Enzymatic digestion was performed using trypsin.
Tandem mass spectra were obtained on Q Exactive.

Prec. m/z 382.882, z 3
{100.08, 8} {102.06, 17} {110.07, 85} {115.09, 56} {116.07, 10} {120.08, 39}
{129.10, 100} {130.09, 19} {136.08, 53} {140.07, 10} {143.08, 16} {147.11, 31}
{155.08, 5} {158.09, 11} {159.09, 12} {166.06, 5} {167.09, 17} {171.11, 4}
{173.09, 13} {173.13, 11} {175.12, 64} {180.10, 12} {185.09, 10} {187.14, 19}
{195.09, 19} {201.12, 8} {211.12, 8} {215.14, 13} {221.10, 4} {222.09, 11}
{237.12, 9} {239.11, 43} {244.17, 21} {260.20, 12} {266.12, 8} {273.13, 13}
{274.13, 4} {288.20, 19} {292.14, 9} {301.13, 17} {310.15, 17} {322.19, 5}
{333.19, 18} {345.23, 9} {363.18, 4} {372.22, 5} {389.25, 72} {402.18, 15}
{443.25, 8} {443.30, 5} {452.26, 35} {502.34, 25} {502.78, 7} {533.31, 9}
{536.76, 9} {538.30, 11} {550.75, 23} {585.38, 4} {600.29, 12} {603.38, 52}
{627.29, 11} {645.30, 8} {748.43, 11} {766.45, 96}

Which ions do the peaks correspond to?
175.12 -> y(1) | 288.20 -> y(2) | 389.25 -> y(3) | 502.34 -> y(4) | 603.38 -> y(5) | 766.45 -> y(6) | 452.26 -> y(7)++ | 502.78 -> y(8)++ | 538.30 -> y(9)++ | 143.08 -> b(2) | 645.30 -> b(6) | 158.09 -> y(1)-NH3 | 372.22 -> y(3)-NH3 | 585.38 -> y(5)-H2O | 748.43 -> y(6)-H2O | 443.25 -> y(7)-H2O++ | 363.18 -> b(4)-H2O | 627.29 -> b(6)-H2O | 115.09 -> a(2) | 155.08 -> internal AT-H2O | 173.09 -> internal AT | 187.14 -> internal TI-CO | 211.12 -> internal TH-CO | 215.14 -> internal TI | 221.10 -> internal TH-H2O | 239.11 -> internal TH | 273.13 -> internal HY-CO | 292.14 -> internal ATH-H2O | 301.13 -> internal HY | 310.15 -> internal ATH | 402.18 -> internal THY | 110.07 -> imm. H | 136.08 -> imm. Y

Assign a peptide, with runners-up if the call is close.
AATHYTITIR
Confidence: 99%